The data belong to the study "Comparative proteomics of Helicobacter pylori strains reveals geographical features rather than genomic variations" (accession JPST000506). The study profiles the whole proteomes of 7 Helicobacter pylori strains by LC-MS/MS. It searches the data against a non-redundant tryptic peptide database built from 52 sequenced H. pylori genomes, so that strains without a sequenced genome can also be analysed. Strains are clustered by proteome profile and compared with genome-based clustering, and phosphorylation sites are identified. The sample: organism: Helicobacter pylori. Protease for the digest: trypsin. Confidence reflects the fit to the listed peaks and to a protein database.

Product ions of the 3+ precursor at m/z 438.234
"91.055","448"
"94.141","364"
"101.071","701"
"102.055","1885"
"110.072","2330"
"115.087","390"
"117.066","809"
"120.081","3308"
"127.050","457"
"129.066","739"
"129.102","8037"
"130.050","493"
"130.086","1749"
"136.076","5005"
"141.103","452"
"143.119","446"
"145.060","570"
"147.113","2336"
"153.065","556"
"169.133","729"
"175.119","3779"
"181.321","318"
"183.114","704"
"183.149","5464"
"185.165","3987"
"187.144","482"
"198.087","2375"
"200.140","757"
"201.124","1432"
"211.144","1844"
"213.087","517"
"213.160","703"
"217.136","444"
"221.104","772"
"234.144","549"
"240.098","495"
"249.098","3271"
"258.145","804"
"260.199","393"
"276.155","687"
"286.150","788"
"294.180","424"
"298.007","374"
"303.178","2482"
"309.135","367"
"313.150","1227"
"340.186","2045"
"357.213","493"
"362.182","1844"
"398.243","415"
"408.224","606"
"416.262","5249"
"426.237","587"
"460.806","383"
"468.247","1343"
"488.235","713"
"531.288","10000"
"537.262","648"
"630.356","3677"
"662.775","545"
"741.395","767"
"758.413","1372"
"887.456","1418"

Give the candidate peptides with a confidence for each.
GSAPIEQVDLQR [99%]

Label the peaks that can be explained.
| m/z | ion |
|---|---|
| 101.071 | imm Q |
| 102.055 | imm E |
| 117.066 | a(2) |
| 127.050 | b(2)-H2O |
| 145.060 | b(2) |
| 175.119 | y(1) |
| 198.087 | b(3)-H2O |
| 286.150 | y(2)-NH3 |
| 303.178 | y(2) |
| 313.150 | b(4) |
| 340.186 | internal PIE |
| 408.224 | b(5)-H2O |
| 416.262 | y(3) |
| 426.237 | b(5) |
| 468.247 | internal PIEQ |
| 531.288 | y(4) |
| 537.262 | b(6)-H2O |
| 630.356 | y(5) |
| 741.395 | y(6)-NH3 |
| 758.413 | y(6) |
| 887.456 | y(7) |

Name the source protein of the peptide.
Glycerol-3-phosphate dehydrogenase [NAD(P)+] (gpsA, O25614, Helicobacter pylori), residues 48 to 59.

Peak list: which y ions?
y1, y2, y3, y4, y5, y6 and y7.

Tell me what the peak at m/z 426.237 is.
The m/z 426.237 peak is b(5), meaning the first 5 residues (GSAPI), charge 1+.